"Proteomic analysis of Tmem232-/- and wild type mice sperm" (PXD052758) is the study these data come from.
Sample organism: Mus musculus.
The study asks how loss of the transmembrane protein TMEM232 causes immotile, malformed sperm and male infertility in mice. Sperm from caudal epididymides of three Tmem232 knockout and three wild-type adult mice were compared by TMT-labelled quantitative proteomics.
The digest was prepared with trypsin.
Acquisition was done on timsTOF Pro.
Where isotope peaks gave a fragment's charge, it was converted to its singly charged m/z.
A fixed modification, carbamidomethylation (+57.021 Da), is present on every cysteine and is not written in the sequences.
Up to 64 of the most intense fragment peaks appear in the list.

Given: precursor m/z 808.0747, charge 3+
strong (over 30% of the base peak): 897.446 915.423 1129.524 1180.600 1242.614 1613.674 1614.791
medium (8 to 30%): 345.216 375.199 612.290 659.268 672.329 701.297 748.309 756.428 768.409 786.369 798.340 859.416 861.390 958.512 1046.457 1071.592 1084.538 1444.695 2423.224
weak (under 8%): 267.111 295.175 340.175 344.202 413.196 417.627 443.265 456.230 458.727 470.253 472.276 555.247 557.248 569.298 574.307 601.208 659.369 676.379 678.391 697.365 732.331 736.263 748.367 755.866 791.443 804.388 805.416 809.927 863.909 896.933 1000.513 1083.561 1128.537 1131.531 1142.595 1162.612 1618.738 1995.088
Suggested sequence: RIDSAEWGVDLPSVEAQLGSHR, good
Modified residues: none; Molecular formula: C104H164N32O35; Calculated monoisotopic mass: 2421.2037 Da; Explained intensity: 38%; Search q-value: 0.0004; Protein match: Plectin (Plec, Q9QXS1)
Peak labels:
m/z 1180.60: y11
m/z 915.42: b8
m/z 1242.61: b11
m/z 1129.52: b10
m/z 897.45: y8
m/z 672.33: b6
m/z 768.41: y7
m/z 1083.56: y10
m/z 1162.61: y11-18
m/z 697.37: y6
m/z 456.23: y4